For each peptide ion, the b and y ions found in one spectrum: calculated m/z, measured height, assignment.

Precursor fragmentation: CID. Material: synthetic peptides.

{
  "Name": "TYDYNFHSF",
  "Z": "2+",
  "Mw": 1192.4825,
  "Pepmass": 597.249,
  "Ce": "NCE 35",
  "mz_array": [166.0863,253.1183,265.1183,269.1264,326.1479,380.1452,390.1772,465.1931,514.7090,537.2456,543.2086,546.7247,651.2885,657.2515,804.3199,814.3519,929.3788,941.3788,1028.4109,1092.4421],
  "intensity_array": [0.001,0.028,0.276,0.001,0.001,0.167,0.074,0.010,0.101,0.099,0.074,0.055,0.138,0.028,0.041,0.208,1.000,0.037,0.018,0.015],
  "annotation": ["y1","y2","b2","y4++","y5++","b3","y3","y7++","b8++","y4","b4","y8++","y5","b5","b6","y6","y7","b7","b8","y8"]
}

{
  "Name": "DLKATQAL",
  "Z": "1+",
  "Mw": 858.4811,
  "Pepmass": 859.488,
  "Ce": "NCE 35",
  "mz_array": [331.1976,357.2133,428.2504,432.2453,503.2824,529.2980,631.3774,657.3566,728.3937,744.4614],
  "intensity_array": [0.016,0.074,0.390,0.030,0.050,0.302,0.358,0.549,1.000,0.504],
  "annotation": ["y3","b3","b4","y4","y5","b5","y6","b6","b7","y7"]
}

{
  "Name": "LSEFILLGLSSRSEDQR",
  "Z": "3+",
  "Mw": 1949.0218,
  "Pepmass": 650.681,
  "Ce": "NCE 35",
  "mz_array": [201.1234,274.1272,303.1775,330.1660,395.6937,418.2045,439.2097,477.2344,482.7258,539.2678,547.2471,567.7785,590.3184,624.3206,634.2791,658.8823,680.8626,702.3983,703.4025,737.4046,766.9196,790.3802,810.9388,816.4866,873.5081,877.4122,888.4623,964.4443,986.5921,1073.6241,1134.5498,1160.6561,1316.7573,1473.8020],
  "intensity_array": [0.052,0.002,0.303,0.044,0.045,0.022,0.123,0.108,0.182,0.202,0.026,0.807,0.149,0.625,0.088,0.021,0.550,0.024,0.163,0.722,0.010,0.019,1.000,0.237,0.066,0.038,0.008,0.001,0.051,0.041,0.002,0.002,0.007,0.001],
  "annotation": ["b2","y4++","y2","b3","y6++","y3","y7++","b4","y8++","y9++","y4","y10++","b5","y11++","y5","b12++","y12++","b13++","b6","y13++","b14++","y6","y14++","b7","b8","y7","b16++","y8","b9","b10","y10","b11","b12","y13"]
}

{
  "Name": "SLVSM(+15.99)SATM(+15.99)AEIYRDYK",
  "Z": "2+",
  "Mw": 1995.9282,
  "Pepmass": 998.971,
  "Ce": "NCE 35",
  "mz_array": [300.1918,310.1761,387.2238,425.2031,529.2693,534.2592,581.3042,602.7870,621.2913,653.3108,692.3284,732.3454,744.3675,786.8735,793.3760,805.8631,844.3869,849.3791,857.4516,898.9133,925.9186,940.4114,955.4553,986.4942,1011.4485,1057.5312,1140.4911,1204.5667,1253.5752,1305.6144,1376.6515,1416.6385,1463.6835,1572.7396,1610.7189,1687.7666,1697.7510,1796.8193,1850.8300],
  "intensity_array": [0.013,0.285,0.007,0.068,0.042,0.019,0.170,0.017,0.046,0.023,0.086,0.060,0.410,0.018,0.079,0.047,0.098,0.322,0.351,0.207,0.452,0.075,0.286,0.215,0.020,0.243,0.197,0.111,0.080,0.221,0.081,0.028,0.181,0.068,0.041,1.000,0.073,0.003,0.076],
  "annotation": ["b3","y2","b4","y3","y8++","b5","y4","y9++","b6","y10++","b7","y12++","y5","b14++","b8","y13++","b15++","y14++","y6","y15++","b16++","b9","y16++","y7","b10","y8","b11","y9","b12","y10","y11","b13","y12","b14","y13","b15","y14","y15","b16"]
}

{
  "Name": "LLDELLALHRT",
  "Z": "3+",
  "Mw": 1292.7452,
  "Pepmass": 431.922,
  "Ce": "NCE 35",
  "mz_array": [207.1164,227.1754,263.6584,276.1666,299.1770,342.2024,355.7190,412.2610,413.2256,471.2449,476.7823,509.8002,526.3096,534.2958,584.3290,587.8508,590.8379,597.3467,697.4131,710.4308,768.4502,823.5148,881.5342,952.5574],
  "intensity_array": [0.002,0.066,0.004,0.004,0.010,0.008,0.009,0.017,0.019,0.005,0.020,0.001,0.017,1.000,0.004,0.001,0.110,0.015,0.003,0.004,0.005,0.001,0.001,0.001],
  "annotation": ["y3++","b2","y4++","y2","y5++","b3","y6++","y7++","y3","b4","y8++","b9++","y4","y9++","b5","b10++","y10++","y5","b6","y6","b7","y7","b8","y8"]
}

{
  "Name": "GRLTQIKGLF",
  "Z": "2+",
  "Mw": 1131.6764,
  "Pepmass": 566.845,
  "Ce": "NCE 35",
  "mz_array": [166.0863,214.1299,279.1703,289.1891,327.2139,335.2057,336.1918,353.2183,399.2532,427.7640,428.2616,460.2842,464.2867,484.3060,538.3348,556.3202,577.3708,669.4042,705.4294,797.4992,806.4771,854.5207,919.5612,967.6047],
  "intensity_array": [0.065,0.035,0.045,0.004,0.098,0.013,0.026,0.009,0.128,0.425,0.174,0.019,0.245,0.986,0.123,0.254,0.038,1.000,0.014,0.639,0.020,0.099,0.028,0.076],
  "annotation": ["y1","b2","y2","y5++","b3","b6++","y3","y6++","b7++","b8++","b4","y8++","y4","b9++","y9++","b5","y5","b6","y6","b7","y7","b8","y8","b9"]
}

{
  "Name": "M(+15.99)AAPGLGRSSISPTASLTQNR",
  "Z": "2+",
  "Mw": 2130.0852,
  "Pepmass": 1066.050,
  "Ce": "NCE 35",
  "mz_array": [417.2205,472.7346,518.2681,529.2766,557.2752,594.3226,614.2966,621.3190,631.3522,671.8428,681.3546,707.3614,718.3842,759.4052,770.3978,787.9159,789.4213,807.4194,844.4579,857.4298,872.9686,890.4690,921.4951,921.9725,944.4619,957.0136,987.5218,992.5322,1057.5459,1074.5538,1144.5779,1187.6378,1241.6307,1274.6699,1342.6783,1361.7019,1413.7155,1500.7476,1613.8315,1687.9086,1714.8793,1956.9807,1984.0570],
  "intensity_array": [0.080,0.007,0.105,0.020,0.042,0.030,0.020,0.050,0.054,0.235,0.068,0.062,0.282,0.158,0.097,0.141,0.210,0.051,0.107,0.065,0.048,0.112,0.600,0.600,0.253,0.341,0.367,0.424,1.000,0.270,0.104,0.588,0.005,0.168,0.040,0.311,0.819,0.025,0.022,0.010,0.034,0.144,0.006],
  "annotation": ["y3","b10++","y4","b11++","b6","y11++","b7","b13++","y5","b14++","y13++","b15++","y6","y14++","b8","y15++","y7","b17++","y16++","b9","y17++","y8","y18++","b19++","b10","y19++","y9","y20++","b11","y10","b12","y11","b13","y12","b14","y13","b15","b16","b17","y16","b18","b20","y20"]
}

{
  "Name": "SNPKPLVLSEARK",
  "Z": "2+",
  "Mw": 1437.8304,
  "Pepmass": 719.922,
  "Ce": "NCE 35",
  "mz_array": [202.0822,299.1350,303.2139,319.1870,352.2085,374.2510,425.2633,427.2299,458.2847,468.7793,503.2936,506.8111,524.2827,568.8192,570.8586,590.3256,619.3850,637.3668,646.8697,676.4064,703.4097,736.4352,802.4781,849.5193,915.5622,936.5513,1012.6149,1065.5939,1136.6310,1140.7100,1237.7627,1292.7321],
  "intensity_array": [0.003,0.011,0.005,0.001,0.003,0.060,0.002,0.013,0.007,0.003,0.015,0.128,0.006,0.005,0.016,0.054,0.632,0.030,0.095,0.038,0.116,0.016,0.057,0.019,0.020,0.007,1.000,0.044,0.007,0.022,0.038,0.009],
  "annotation": ["b2","b3","y2","b6++","y6++","y3","b8++","b4","y8++","b9++","y4","y9++","b5","b11++","y10++","y5","y11++","b6","b12++","y12++","y6","b7","y7","b8","y8","b9","y9","b10","b11","y10","y11","b12"]
}

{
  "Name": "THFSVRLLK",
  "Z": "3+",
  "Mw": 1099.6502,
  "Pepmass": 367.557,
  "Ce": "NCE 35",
  "mz_array": [120.0606,130.6021,147.1128,187.1441,193.5948,237.1108,239.1139,260.1969,265.1947,286.6450,314.7289,358.2449,364.6956,373.2809,386.1823,421.2376,431.7791,473.2143,477.7796,500.3085,529.3820,572.2827,628.4504,715.4825,728.3839,841.4679,862.5509],
  "intensity_array": [0.027,0.058,0.072,0.005,0.016,0.004,0.324,0.060,0.004,0.005,0.017,0.134,0.001,0.009,0.036,0.187,1.000,0.020,0.172,0.114,0.015,0.002,0.025,0.022,0.001,0.008,0.003],
  "annotation": ["b2++","y2++","y1","y3++","b3++","b4++","b2","y2","y4++","b5++","y5++","y6++","b6++","y3","b3","b7++","y7++","b4","b8++","y8++","y4","b5","y5","y6","b6","b7","y7"]
}

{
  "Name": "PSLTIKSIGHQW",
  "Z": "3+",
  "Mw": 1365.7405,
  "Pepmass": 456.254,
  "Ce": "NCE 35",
  "mz_array": [185.0921,205.0972,235.6110,264.1217,298.1761,320.6637,320.7050,333.1557,364.1797,364.2211,399.2238,420.7631,428.2272,470.2146,484.7693,512.3079,517.8033,527.2361,535.2931,581.8326,591.8351,635.3511,640.3202,640.4028,727.3522,727.4349,840.5189,855.4471,897.5404,968.5312,1034.5994,1069.5789],
  "intensity_array": [0.129,0.160,0.001,0.002,0.097,0.064,0.064,0.202,0.203,0.203,0.176,0.048,0.135,0.041,0.101,0.265,0.626,0.583,0.176,1.000,0.630,0.688,0.656,0.656,0.587,0.587,0.008,0.044,0.018,0.006,0.022,0.009],
  "annotation": ["b2","y1","y3++","y4++","b3","y5++","b6++","y2","y6++","b7++","b4","b8++","y7++","y3","y8++","b5","b10++","y4","y9++","b11++","y10++","y11++","y5","b6","y6","b7","b8","y7","b9","y8","b10","y9"]
}

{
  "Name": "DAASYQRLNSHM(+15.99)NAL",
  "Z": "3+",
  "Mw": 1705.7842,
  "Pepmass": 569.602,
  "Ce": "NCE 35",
  "mz_array": [187.0713,203.1390,258.1085,301.1418,317.1819,345.1405,396.6854,401.6793,453.2274,458.2213,464.2173,508.2038,553.7649,600.3011,601.2762,622.2944,636.2624,681.8328,688.3083,695.8121,725.3488,752.8335,760.8674,788.3521,792.3635,796.3859,802.3512,905.4476,915.4353,1019.4905,1106.5225,1243.5814,1362.6583],
  "intensity_array": [0.107,0.005,0.092,0.004,0.003,0.058,0.011,0.004,0.030,0.005,0.029,0.178,0.027,0.111,0.102,0.011,0.023,0.462,0.023,0.110,1.000,0.261,0.675,0.958,0.012,0.018,0.047,0.005,0.006,0.001,0.003,0.001,0.005],
  "annotation": ["b2","y2","b3","y5++","y3","b4","b7++","y7++","b8++","y8++","y4","b5","b10++","y10++","y5","b11++","b6","y11++","y6","b12++","y12++","b13++","y13++","b14++","b7","y14++","y7","b8","y8","b9","b10","b11","y11"]
}

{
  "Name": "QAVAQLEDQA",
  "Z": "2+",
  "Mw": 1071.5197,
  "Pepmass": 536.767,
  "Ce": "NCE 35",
  "mz_array": [200.1030,218.1135,299.1714,333.1405,370.2085,462.1831,498.2671,575.2672,611.3511,703.3257,740.3937,774.3629,855.4207,873.4312,944.4683,983.4792],
  "intensity_array": [0.046,0.042,0.143,0.386,0.203,0.302,0.554,0.341,0.574,0.127,1.000,0.149,0.145,0.018,0.005,0.032],
  "annotation": ["b2","y2","b3","y3","b4","y4","b5","y5","b6","y6","b7","y7","b8","y8","y9","b9"]
}

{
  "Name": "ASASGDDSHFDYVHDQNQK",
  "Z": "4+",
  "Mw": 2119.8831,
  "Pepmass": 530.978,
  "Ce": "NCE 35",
  "mz_array": [159.0764,195.1108,230.1135,257.1244,259.1401,275.1714,290.1472,317.1456,344.5017,374.1670,382.8440,385.1830,389.2143,414.6596,434.7172,477.5531,488.1938,489.1940,497.2041,506.5638,516.2489,517.2729,545.7072,573.7623,578.2327,583.2484,604.2209,627.2389,631.2662,647.2966,658.9332,676.7731,691.2529,715.8260,745.3026,759.3420,769.3588,816.8555,828.3118,868.4272,874.3690,946.3957,1025.4303,1031.4905,1090.4072,1293.5858],
  "intensity_array": [0.142,0.003,0.026,0.004,0.006,0.002,0.001,0.080,0.011,0.014,0.005,0.051,0.003,0.006,0.009,0.018,0.021,0.016,0.020,0.455,0.366,0.085,0.158,0.005,0.001,0.098,0.066,0.009,1.000,0.075,0.036,0.008,0.006,0.018,0.004,0.038,0.019,0.029,0.002,0.005,0.006,0.017,0.001,0.001,0.001,0.001],
  "annotation": ["b2","y3++","b3","y6+++","y4++","y2","y7+++","b4","y8+++","b5","y9+++","y6++","y3","b9++","y7++","y11+++","b10++","b6","b14+++","y12+++","y8++","y4","b11++","y9++","b16+++","y14+++","b7","b12++","y16+++","y10++","b18+++","b13++","b8","y11++","b14++","y12++","y6","y13++","b9","y7","y14++","y16++","y18++","y8","b11","y10"]
}